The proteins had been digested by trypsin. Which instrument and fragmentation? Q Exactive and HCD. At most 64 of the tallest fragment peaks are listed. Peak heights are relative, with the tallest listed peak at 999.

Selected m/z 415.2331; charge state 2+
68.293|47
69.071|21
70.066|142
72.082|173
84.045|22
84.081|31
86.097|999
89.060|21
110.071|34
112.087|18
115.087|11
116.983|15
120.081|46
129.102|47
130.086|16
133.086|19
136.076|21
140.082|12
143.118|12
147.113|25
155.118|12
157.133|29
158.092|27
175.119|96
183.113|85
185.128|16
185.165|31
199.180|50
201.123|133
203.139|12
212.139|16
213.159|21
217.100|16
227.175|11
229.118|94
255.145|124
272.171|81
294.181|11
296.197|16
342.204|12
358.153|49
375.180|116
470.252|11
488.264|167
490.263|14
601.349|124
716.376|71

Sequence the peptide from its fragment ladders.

The precursor sits at m/z 415.2331 with charge 2+, so the neutral mass is 828.452 Da.

y ladder (C-terminus first), start = water + proton (19.018):
y1 175.119: +156.101 = R
y2 272.171: +97.052 = P
y3 375.180: +103.009 = C
y4 488.264: +113.084 = L/I
y5 601.349: +113.085 = L/I
y6 716.376: +115.027 = D
Between the last y ion and the whole peptide (MH+): 113.08 = L/I

b series, read from the N-terminus, beginning at a proton (1.007):
b2 229.118: +228.111 = a gap that could be D + L/I, or E + V, or M + P
b3 342.204: +113.086 = L/I

Match: LDIICPR, calculated mass 828.453 Da. Caveat: nothing in these steps tells L from I.

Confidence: high
Labelled peaks: immonium L/I at 86.097 | y4 at 488.264 | immonium P at 70.066 | a2 at 201.123 | y2-NH3 at 255.145 | y5 at 601.349 | y3 at 375.180 | y1 at 175.119 | b2 at 229.118 | y2 at 272.171 | y6 at 716.376 | int II-CO at 199.180 | y3-NH3 at 358.153 | y1-NH3 at 158.092 | immonium R-NH3 at 112.087 | int IC at 217.100 | b3 at 342.204 | int II at 227.175 | y4-H2O at 470.252